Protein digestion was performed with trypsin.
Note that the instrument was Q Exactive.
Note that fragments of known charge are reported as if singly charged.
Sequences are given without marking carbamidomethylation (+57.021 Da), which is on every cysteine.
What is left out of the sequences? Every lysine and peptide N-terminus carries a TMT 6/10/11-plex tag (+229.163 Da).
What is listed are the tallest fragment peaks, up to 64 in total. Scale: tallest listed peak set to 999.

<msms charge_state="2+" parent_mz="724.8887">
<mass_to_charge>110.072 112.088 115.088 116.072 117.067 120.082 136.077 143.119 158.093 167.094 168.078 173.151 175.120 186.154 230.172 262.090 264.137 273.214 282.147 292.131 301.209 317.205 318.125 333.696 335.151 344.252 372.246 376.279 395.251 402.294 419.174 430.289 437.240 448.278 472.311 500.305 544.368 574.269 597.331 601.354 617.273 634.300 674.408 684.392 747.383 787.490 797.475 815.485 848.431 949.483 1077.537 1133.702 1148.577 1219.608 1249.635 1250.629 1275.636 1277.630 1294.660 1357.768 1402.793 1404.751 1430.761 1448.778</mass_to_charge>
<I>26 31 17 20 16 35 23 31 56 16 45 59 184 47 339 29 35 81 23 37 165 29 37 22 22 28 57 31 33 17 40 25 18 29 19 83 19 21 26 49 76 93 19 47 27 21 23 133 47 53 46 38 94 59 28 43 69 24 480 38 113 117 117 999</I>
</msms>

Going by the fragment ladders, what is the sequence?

The precursor ion at m/z 724.8887 carries charge 2+, so its neutral mass is 1447.763 Da.

y series, C-terminal residue first, counted from water plus a proton (19.018):
y1 175.120: +156.102 = R
y2 335.151: +160.031 = C(+57.02)
y? 634.300: +299.149 = a gap consistent with L/I + W
y? 747.383: +113.083 = L/I
y? 848.431: +101.048 = T
y? 949.483: +101.052 = T
y? 1077.537: +128.054 = Q
y? 1148.577: +71.040 = A
The gap from the last y ion to the whole peptide (MH+) is 300.19, which corresponds to A with the terminal +229.16

The b ions, taken from the N-terminus, build up from a proton (1.007):
b1 301.209: +300.202 = A with the terminal +229.16
b2 372.246: +71.037 = A
b3 500.305: +128.059 = Q
b4 601.354: +101.049 = T
b6 815.485: +214.131 = a gap consistent with L/I + T

These singly charged ions give only part of the sequence: AAQTTL[299.149]CR. Any L could be I.

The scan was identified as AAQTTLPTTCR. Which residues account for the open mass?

299.149 = PTT (calculated 299.148)
Calculated mass 1447.766 Da; observed 1447.763 Da.

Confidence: 99%
Peak labels:
m/z 1448.778: precursor
m/z 230.172: intact tag
m/z 175.120: y1
m/z 301.209: b1
m/z 815.485: b6
m/z 1148.577: y10
m/z 634.300: y5
m/z 500.305: b3
m/z 273.214: a1
m/z 617.273: y5-17
m/z 372.246: b2
m/z 158.093: y1-17
m/z 949.483: y8
m/z 601.354: b4
m/z 848.431: y7
m/z 684.392: b5-18
m/z 1077.537: y9
m/z 419.174: y3-17
m/z 318.125: y2-17
m/z 112.088: imm. R-17
m/z 344.252: a2
m/z 747.383: y6
m/z 797.475: b6-18
m/z 335.151: y2
m/z 787.490: a6
m/z 472.311: a3